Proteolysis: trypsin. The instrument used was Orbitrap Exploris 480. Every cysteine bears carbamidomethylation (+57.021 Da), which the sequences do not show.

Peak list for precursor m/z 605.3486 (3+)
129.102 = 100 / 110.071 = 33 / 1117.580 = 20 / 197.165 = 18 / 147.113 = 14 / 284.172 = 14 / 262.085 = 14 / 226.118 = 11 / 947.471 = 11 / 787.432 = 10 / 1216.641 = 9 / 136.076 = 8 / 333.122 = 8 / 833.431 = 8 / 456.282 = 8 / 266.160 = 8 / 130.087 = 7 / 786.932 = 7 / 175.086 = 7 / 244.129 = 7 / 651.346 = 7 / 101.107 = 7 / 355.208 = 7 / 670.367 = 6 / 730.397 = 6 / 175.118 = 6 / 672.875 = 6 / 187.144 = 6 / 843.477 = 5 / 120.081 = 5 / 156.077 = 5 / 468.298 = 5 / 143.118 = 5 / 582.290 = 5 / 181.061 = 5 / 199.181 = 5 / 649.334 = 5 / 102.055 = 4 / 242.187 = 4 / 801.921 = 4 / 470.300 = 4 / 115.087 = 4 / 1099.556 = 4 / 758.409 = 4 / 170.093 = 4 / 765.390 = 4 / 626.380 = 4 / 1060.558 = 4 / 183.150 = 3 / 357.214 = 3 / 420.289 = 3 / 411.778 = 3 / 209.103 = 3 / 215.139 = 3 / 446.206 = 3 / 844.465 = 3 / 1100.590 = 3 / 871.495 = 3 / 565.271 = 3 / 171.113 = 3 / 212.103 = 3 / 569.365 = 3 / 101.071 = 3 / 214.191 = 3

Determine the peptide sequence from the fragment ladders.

Precursor m/z 605.3486 at 3+ works out to 1813.024 Da neutral mass.

y ions: C-terminus first, starting mass water plus a proton (19.018):
y1 147.113: +128.095 = K
y2 284.172: +137.059 = H
y3 355.208: +71.036 = A
y4 468.298: +113.090 = L/I
y ion 670.367: +202.069 = a gap that fits A + M, or D + S (order open)
y ion 833.431: +163.064 = Y
y ion 947.471: +114.040 = N
y ion 1060.558: +113.087 = L/I
y ion 1117.580: +57.022 = G
y ion 1216.641: +99.061 = V
Gap from the last y ion to MH+: 597.39 = a gap, not read here

The b series is read from the N-terminus and starts from a proton (1.007):
b2 242.187: +241.180 = a gap that fits K + L/I (order open)
b4 470.300: +228.113 = a gap that fits D + L/I, or E + V, or M + P (order open)

Between the cleavages of b 470.300 and y 1216.641, by the precursor mass: 128.10 = K

Putting the steps together: <gap 241.180><gap 228.113>KVGLNY<gap 202.069>LAHK. This is not a full sequence. Any L could be I.

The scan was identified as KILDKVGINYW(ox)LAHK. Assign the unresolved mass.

241.180 = KI (calculated 241.179)
228.113 = LD (calculated 228.111)
202.069 = W(ox) (calculated 202.074)
The peptide's calculated mass is 1813.025 Da.

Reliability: fairly confident
Annotation:
- a1, 101.107
- imm(H), 110.071
- y1-H2O, 129.102
- y1-NH3, 130.087
- imm(Y), 136.076
- y1, 147.113
- a2, 214.191
- b2, 242.187
- y2-H2O, 266.160
- y2, 284.172
- y3, 355.208
- internal-LDK, 357.214
- internal-LDKV, 456.282
- y4, 468.298
- b4, 470.300
- y5, 670.367
- y11++, 672.875
- y12++, 730.397
- y13++, 786.932
- y13++ iso1, 787.432
- y6, 833.431
- y14++, 843.477
- y7, 947.471
- y8, 1060.558
- y9, 1117.580
- y10, 1216.641